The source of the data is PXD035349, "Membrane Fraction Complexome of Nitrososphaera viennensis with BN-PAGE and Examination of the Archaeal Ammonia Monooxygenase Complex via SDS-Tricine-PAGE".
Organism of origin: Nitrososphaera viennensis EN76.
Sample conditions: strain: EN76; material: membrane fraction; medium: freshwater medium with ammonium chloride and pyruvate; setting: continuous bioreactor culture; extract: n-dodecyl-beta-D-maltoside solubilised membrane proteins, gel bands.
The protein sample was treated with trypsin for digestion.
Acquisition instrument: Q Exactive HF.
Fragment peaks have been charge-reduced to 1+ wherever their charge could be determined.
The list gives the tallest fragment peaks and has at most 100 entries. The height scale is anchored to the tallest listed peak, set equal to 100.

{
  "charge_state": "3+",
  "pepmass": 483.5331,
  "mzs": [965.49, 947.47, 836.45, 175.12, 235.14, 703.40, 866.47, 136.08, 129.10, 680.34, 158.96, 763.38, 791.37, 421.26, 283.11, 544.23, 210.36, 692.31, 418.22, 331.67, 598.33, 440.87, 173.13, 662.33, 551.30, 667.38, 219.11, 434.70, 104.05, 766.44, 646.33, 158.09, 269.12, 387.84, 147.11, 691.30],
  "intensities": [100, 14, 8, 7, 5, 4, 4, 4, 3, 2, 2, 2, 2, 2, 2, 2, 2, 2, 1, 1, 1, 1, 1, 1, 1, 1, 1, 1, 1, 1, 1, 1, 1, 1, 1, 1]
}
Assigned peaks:
imm M: 104.05
imm Y: 136.08
y1-NH3: 158.09
y1: 175.12
a2: 283.11
y5++: 331.67
y5-CH4SO: 598.33
y5: 662.33
Leading candidate: M(ox)YMEESPDM(ox)KR
Probability correct: 0.30
Other candidates: MYM(ox)EESPDM(ox)KR - 0.25; other - 0.45
The fragments leave the site open.
Precursor neutral mass: 1447.577 Da